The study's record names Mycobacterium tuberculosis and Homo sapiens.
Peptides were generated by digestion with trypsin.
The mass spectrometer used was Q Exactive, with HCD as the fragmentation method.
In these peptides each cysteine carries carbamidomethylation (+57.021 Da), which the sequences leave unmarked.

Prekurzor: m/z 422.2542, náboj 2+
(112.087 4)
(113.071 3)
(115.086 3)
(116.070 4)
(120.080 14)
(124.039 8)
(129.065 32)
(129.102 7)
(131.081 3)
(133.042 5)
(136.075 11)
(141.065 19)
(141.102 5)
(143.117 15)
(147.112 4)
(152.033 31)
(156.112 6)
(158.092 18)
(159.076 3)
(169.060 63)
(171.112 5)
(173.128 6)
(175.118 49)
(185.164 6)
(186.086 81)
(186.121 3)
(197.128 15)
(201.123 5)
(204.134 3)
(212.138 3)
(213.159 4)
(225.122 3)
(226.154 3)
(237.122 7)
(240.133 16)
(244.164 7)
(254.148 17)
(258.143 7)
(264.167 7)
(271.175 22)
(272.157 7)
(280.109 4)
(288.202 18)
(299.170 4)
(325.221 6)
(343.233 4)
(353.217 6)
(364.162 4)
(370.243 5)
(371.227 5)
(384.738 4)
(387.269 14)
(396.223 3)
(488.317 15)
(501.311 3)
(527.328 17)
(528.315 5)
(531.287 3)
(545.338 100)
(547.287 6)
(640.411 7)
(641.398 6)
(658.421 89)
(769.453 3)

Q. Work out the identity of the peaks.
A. 175.118 (y1 +R); 288.202 (y2 +L); 387.269 (y3 +V); 488.317 (y4 +T); 545.338 (y5 +G); 658.421 (y6 +L); 186.086 (b2 +GQ); 299.170 (b3 +L); 370.243 (y3-NH3); 527.328 (y5-H2O); 528.315 (y5-NH3); 264.167 (y5-H2O 2+); 640.411 (y6-H2O); 641.398 (y6-NH3); 769.453 (y7-NH3); 384.738 (y7-H2O 2+); 169.060 (b2-NH3); 158.092 (a2); 271.175 (a3); 131.081 (internal GT-CO); 141.065 (internal GT-H2O); 143.117 (internal LG-CO); 159.076 (internal GT); 171.112 (internal LG); 173.128 (internal TV-CO); 185.164 (internal VL-CO); 201.123 (internal TV); 213.159 (internal VL); 240.133 (internal GTV-H2O); 254.148 (internal LGT-H2O); 258.143 (internal GTV); 272.157 (internal LGT); 371.227 (internal LGTV); 112.087 (R-NH3 immonium)

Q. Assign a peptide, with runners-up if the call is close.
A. {"GQLGTVLR": "99%"}

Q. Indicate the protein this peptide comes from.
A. Myeloperoxidase (MPO, P05164, Homo sapiens), residues 615 to 622.

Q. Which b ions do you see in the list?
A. b2 and b3.